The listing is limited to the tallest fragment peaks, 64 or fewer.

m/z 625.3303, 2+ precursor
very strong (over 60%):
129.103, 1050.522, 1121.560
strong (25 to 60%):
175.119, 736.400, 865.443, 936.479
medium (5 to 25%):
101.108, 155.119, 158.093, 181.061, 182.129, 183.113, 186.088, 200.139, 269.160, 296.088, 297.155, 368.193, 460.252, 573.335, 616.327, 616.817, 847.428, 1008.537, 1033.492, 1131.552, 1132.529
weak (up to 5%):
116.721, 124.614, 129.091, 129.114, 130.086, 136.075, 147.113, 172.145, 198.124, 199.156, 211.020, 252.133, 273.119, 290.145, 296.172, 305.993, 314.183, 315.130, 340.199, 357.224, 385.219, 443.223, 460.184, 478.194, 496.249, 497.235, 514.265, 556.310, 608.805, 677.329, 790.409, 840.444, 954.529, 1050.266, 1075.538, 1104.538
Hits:
1) KANAEYIGLDR 0.99
PTMs: none
Chemical formula: C54H88N16O18
Monoisotopic mass: 1248.6463 Da
Precursor error: -0.2 ppm
Explained intensity: 72%
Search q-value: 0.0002
Precursor neutral mass: 1248.646 Da
Residues whose order the peaks leave open: none
Ions assigned:
m/z 175.12: y1
m/z 290.15: y2
m/z 460.25: y4
m/z 573.34: y5
m/z 736.40: y6
m/z 865.44: y7
m/z 936.48: y8
m/z 1050.52: y9
m/z 1121.56: y10
m/z 200.14: b2
m/z 314.18: b3
m/z 385.22: b4
m/z 514.27: b5
m/z 677.33: b6
m/z 790.41: b7
m/z 847.43: b8
m/z 1075.54: b10
m/z 158.09: y1-NH3
m/z 273.12: y2-NH3
m/z 443.22: y4-NH3
m/z 556.31: y5-NH3
m/z 1033.49: y9-NH3
m/z 1104.54: y10-NH3
m/z 182.13: b2-H2O
m/z 183.11: b2-NH3
m/z 296.17: b3-H2O
m/z 297.16: b3-NH3
m/z 368.19: b4-NH3
m/z 496.25: b5-H2O
m/z 497.24: b5-NH3
m/z 101.11: a1
m/z 172.15: a2
m/z 357.22: a4
m/z 616.33: precursor-H2O 2+
m/z 616.82: precursor-NH3 2+
m/z 186.09: int AN
m/z 315.13: int NAE
m/z 478.19: int NAEY
m/z 129.11: R immonium
m/z 136.08: Y immonium

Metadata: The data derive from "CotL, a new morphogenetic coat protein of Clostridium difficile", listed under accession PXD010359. Sample source (organism): Clostridioides difficile 630. Conditions of this sample: strain: 630; material: spores; extract: total spore proteins, urea 8 M. Protein cleavage by trypsin. Instrument: Q Exactive HF (fragmentation by HCD).